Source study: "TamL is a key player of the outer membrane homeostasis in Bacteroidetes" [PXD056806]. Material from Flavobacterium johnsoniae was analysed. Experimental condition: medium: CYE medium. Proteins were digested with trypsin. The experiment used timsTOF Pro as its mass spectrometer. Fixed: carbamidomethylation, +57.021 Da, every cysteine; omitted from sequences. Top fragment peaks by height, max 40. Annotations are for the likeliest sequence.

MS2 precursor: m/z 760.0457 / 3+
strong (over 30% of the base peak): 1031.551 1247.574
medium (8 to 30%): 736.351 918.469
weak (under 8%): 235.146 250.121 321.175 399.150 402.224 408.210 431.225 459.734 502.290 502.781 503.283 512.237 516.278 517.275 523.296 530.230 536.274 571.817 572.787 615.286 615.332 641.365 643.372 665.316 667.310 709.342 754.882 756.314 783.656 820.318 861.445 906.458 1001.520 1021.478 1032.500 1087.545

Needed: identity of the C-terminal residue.
Lysine, K.

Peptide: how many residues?
21 amino acid residues.

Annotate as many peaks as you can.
[(321.18, "y3 +SSK"), (408.21, "y4 +S"), (536.27, "y5 +Q"), (665.32, "y6 +E"), (736.35, "y7 +A"), (906.46, "y9 +GI"), (1021.48, "y10 +D"), (1247.57, "y12 +PE"), (709.34, "y14^2 +GI"), (861.45, "b7"), (431.23, "b7^2"), (918.47, "b8 +G"), (459.73, "b8^2"), (1031.55, "b9 +I"), (516.28, "b9^2"), (615.29, "y12-H2O^2"), (615.33, "b5-H2O"), (250.12, "a2"), (399.15, "internal PEDG"), (512.24, "internal PEDGI")]

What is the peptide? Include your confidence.
NYNKLDIGIPEDGIAEQSSSK
Probability correct: 99%
Other contenders: nothing close

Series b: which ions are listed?
b7, b8 and b9.

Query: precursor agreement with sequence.
With a calculated m/z of 760.0448, the error comes to +1.2 ppm.